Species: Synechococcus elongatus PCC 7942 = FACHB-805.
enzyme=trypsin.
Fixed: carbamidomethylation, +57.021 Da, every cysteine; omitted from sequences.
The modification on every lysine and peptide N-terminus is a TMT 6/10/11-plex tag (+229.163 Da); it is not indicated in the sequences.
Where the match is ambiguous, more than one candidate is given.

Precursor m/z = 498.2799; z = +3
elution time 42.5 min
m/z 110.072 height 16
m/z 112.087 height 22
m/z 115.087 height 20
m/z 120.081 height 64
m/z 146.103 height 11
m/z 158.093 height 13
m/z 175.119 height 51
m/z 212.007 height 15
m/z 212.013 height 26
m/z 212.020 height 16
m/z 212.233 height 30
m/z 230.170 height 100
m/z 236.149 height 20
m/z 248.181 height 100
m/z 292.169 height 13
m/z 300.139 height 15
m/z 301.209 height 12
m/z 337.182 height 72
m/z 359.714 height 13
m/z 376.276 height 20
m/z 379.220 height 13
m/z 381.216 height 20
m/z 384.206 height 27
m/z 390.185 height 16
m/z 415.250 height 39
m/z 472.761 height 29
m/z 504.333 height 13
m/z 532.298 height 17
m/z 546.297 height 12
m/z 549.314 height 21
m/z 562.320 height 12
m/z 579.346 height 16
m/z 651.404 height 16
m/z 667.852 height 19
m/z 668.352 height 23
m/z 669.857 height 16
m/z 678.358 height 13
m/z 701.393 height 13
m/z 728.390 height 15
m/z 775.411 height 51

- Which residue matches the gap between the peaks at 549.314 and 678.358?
  With a residue mass of 129.043, glutamate (E) matches the gap of 129.044.

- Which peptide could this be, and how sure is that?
  1) ANFRPEFLNR: 0.99

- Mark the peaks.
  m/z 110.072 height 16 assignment ?
m/z 112.087 height 22 assignment Imm-R-NH3
m/z 115.087 height 20 assignment ?
m/z 120.081 height 64 assignment Imm-F
m/z 146.103 height 11 assignment ?
m/z 158.093 height 13 assignment y1-NH3
m/z 175.119 height 51 assignment y1
m/z 212.007 height 15 assignment ?
m/z 212.013 height 26 assignment ?
m/z 212.020 height 16 assignment ?
m/z 212.233 height 30 assignment ?
m/z 230.170 height 100 assignment cleaved tag
m/z 236.149 height 20 assignment ?
m/z 248.181 height 100 assignment ?
m/z 292.169 height 13 assignment ?
m/z 300.139 height 15 assignment ?
m/z 301.209 height 12 assignment b1
m/z 337.182 height 72 assignment ?
m/z 359.714 height 13 assignment b4++
m/z 376.276 height 20 assignment ?
m/z 379.220 height 13 assignment ?
m/z 381.216 height 20 assignment ?
m/z 384.206 height 27 assignment ?
m/z 390.185 height 16 assignment ?
m/z 415.250 height 39 assignment b2
m/z 472.761 height 29 assignment b6++
m/z 504.333 height 13 assignment ?
m/z 532.298 height 17 assignment ?
m/z 546.297 height 12 assignment b7++
m/z 549.314 height 21 assignment y4
m/z 562.320 height 12 assignment b3
m/z 579.346 height 16 assignment ?
m/z 651.404 height 16 assignment ?
m/z 667.852 height 19 assignment ?
m/z 668.352 height 23 assignment ?
m/z 669.857 height 16 assignment ?
m/z 678.358 height 13 assignment y5
m/z 701.393 height 13 assignment b4-NH3
m/z 728.390 height 15 assignment ?
m/z 775.411 height 51 assignment y6

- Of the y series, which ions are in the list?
  y1, y4, y5 and y6.

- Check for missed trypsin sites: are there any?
  None.

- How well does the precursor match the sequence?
  m/z calculated: 498.2789. Resulting error: +2.0 ppm.

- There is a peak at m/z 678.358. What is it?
  Peak m/z 678.358 -> y5: the last 5 residues (EFLNR), charge 1+.